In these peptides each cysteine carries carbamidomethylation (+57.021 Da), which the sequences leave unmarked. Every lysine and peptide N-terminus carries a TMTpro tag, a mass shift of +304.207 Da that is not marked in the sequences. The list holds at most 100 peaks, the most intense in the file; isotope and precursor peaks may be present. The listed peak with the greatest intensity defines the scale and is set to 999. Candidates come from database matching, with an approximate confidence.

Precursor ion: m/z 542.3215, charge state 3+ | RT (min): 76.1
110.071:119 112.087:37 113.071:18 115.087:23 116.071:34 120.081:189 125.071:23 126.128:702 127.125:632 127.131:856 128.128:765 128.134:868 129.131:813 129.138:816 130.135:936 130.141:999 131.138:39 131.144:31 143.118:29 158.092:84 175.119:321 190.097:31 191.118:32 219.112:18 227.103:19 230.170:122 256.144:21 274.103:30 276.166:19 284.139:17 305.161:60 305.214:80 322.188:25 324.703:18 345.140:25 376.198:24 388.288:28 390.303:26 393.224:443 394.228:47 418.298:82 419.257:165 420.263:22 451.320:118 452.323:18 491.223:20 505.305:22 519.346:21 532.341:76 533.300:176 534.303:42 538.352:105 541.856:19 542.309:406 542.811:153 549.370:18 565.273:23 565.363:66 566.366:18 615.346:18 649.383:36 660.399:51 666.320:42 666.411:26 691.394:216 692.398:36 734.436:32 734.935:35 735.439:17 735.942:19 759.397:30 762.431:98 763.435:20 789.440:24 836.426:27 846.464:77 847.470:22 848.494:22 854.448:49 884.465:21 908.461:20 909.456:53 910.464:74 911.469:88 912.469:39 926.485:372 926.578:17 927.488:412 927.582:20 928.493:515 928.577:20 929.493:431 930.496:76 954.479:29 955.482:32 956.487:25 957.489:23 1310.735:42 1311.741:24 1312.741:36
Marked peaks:
126.128 reporter
127.125 reporter
127.131 reporter
128.128 reporter
128.134 reporter
129.131 reporter
129.138 reporter
130.135 reporter
130.141 reporter
131.138 reporter
131.144 reporter
305.214 cleaved tag
324.703 y3-H2O^2+
419.257 b1
420.263 b1 M+1
451.320 y1
452.323 y1 M+1
532.341 b2
538.352 y2
649.383 y3-NH3
660.399 b3
666.411 y3
789.440 b4
846.464 b5
847.470 b5 M+1
Suggested sequence: NLQEGLQSK
Confidence: probable
Lower-ranked matches: none
Modifications: only the fixed ones
Precursor error: -0.9 ppm
Backbone bonds with an ion: 8 of 8
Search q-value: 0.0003
Protein match: Protein TANC1 (TANC1, Q9C0D5)
Protein's organism: Homo sapiens
Measured neutral mass: 1623.943 Da
Looks chimeric with: LTGDAFR [z=2] - y1 175.119, y2 322.188, y3 393.224, b2 519.346, y5 565.273, y6 666.320, b4 691.394, b5 762.431

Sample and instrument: In terms of species, the sample is from Homo sapiens. Protease: trypsin. Precursors were fragmented using HCD; instrument: Orbitrap Exploris 480.